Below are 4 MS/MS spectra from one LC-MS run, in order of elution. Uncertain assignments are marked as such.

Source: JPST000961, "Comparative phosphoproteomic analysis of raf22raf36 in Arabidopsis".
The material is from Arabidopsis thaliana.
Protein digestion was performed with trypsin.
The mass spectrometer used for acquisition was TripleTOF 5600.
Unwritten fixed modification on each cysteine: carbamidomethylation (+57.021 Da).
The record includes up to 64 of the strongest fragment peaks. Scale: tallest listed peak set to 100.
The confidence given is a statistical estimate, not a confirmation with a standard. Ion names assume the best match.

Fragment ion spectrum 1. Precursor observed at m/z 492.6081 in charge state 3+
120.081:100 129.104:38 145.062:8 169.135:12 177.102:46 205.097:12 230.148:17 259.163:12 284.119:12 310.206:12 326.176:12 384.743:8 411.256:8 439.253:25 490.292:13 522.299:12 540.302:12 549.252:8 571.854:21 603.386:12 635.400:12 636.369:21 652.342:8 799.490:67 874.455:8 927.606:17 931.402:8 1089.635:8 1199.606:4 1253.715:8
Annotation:
120.081 imm. F
799.490 y7
177.102 a2
129.104 y1-H2O
571.854 y10²⁺
636.369 y11²⁺
927.606 y8
490.292 y4
603.386 y5
205.097 b2
549.252 b5
1253.715 y11-H2O
1199.606 b11-NH3
Possible sequences: {"GFENTKPVLETIK": "95%"}
Formula: C67H110N16O21; Calculated monoisotopic mass: 1474.8031 Da

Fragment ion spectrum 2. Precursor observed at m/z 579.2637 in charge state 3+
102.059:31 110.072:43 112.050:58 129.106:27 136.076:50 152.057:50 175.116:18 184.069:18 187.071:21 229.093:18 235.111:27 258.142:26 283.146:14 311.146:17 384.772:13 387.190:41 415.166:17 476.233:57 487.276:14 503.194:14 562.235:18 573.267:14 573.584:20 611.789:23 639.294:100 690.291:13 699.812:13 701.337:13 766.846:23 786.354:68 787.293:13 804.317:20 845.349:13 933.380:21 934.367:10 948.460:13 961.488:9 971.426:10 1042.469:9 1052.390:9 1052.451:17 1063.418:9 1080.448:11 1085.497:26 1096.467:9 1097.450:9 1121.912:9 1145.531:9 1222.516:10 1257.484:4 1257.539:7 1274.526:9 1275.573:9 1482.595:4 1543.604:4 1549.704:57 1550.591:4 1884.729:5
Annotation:
639.294 y5
786.354 y6
476.233 y4
1549.704 y13
136.076 imm. Y
110.072 imm. H
387.190 y3-H2O
258.142 y2-H2O
1085.497 y9
611.789 y10²⁺
766.846 y13-NH3²⁺
187.071 b2
933.380 b9-NH3
573.584 prec-NH3³⁺
229.093 internal NN
311.146 y5-H2O²⁺
415.166 b4
573.267 prec-H2O³⁺
1080.448 b10-NH3
1222.516 y10
971.426 y8
1097.450 b10
Possible sequences: {"GENNVHNNAFYAEEK": "90%"}
Formula: C74H106N22O27; Calculated monoisotopic mass: 1734.7598 Da

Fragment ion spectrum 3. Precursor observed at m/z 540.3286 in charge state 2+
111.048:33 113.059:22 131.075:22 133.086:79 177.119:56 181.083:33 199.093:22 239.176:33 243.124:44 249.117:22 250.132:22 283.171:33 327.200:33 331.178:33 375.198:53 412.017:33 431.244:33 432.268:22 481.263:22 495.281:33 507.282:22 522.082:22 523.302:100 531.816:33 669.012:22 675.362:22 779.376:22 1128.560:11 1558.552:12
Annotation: none
Possible sequences: no reliable match

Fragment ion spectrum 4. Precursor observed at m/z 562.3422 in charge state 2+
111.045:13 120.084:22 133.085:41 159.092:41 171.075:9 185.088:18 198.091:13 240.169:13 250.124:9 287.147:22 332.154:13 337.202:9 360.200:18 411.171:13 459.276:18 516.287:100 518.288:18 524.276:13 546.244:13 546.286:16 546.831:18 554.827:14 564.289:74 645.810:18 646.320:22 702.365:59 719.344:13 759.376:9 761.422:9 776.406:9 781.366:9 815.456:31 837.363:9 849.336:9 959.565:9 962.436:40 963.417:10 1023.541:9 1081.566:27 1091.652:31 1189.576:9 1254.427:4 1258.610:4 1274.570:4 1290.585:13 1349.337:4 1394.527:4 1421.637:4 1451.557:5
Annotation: none
Possible sequences: none found